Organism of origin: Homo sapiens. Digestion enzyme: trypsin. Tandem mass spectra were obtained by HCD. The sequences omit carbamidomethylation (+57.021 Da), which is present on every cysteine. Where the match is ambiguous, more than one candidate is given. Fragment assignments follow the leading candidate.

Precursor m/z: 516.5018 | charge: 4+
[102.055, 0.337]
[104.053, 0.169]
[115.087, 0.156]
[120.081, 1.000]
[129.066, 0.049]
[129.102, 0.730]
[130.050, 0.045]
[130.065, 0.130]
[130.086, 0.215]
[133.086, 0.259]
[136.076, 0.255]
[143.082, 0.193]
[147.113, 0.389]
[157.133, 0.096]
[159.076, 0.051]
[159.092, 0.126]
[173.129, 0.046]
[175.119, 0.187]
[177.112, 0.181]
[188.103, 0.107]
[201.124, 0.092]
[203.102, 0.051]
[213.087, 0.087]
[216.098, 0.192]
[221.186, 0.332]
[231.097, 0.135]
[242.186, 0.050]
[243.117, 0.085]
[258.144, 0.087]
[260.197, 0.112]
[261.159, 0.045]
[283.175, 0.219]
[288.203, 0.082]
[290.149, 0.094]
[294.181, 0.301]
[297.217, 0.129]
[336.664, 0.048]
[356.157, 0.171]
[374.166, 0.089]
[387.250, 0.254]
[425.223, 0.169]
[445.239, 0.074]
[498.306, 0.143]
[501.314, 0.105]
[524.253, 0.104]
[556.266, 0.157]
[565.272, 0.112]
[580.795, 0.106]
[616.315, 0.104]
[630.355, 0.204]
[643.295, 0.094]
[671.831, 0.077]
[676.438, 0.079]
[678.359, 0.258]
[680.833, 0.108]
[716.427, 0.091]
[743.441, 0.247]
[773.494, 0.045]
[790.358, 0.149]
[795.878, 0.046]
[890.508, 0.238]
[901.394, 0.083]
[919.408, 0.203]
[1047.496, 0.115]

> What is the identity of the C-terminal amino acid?
Lysine, written K.

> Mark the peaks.
y1 (147.113), y2 (294.181), y3 (425.223), y4 (556.266), y5 (643.295), y6 (790.358), y7 (919.408), y8 (1047.496), y8 2+ (524.253), y9 2+ (580.795), y10 2+ (616.315), y11 2+ (680.833), y13 2+ (795.878), b2 (216.098), b4 (374.166), y1-H2O (129.102), y1-NH3 (130.086), y7-H2O (901.394), y11-H2O 2+ (671.831), b4-H2O (356.157), a2 (188.103), int TGV (258.144), E immonium (102.055), M immonium (104.053), F immonium (120.081)

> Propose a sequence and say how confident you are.
1. NTTGVTEEALKEFSMMFK (prob. 99%)

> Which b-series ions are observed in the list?
b2 and b4.

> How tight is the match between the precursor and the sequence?
The theoretical value, m/z 516.5011, yields a relative error of +1.4 ppm.

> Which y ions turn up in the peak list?
y1, y2, y3, y4, y5, y6, y7, y8, y9, y10, y11 and y13.

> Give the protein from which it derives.
Spectrin alpha chain, non-erythrocytic 1 (SPTAN1, Q13813), residues 2316 to 2333.